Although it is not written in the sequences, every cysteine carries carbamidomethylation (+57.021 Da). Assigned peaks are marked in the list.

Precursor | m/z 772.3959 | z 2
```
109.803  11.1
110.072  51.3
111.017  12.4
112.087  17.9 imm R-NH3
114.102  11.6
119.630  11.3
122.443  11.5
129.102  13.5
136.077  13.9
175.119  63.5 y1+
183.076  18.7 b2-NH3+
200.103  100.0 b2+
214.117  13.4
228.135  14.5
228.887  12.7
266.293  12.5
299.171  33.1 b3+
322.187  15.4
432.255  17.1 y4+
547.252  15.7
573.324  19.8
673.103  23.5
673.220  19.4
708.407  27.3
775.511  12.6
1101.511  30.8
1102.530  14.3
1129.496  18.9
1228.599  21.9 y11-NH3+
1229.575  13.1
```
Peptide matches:
* AQVVGQDERESGLR (90%)
Precursor mass error: +1.4 ppm
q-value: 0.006
Protein: 3-dehydroquinate synthase (aroB, Q7WR84)
Observed mass: 1542.777 Da
Stretches of unproven order: A1-Q2, V4-E10, S11-L13

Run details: Organism of origin: Bordetella bronchiseptica. Sample details: material: cells; medium: Stainer-Scholte medium. Digest: trypsin. The instrument was Q Exactive.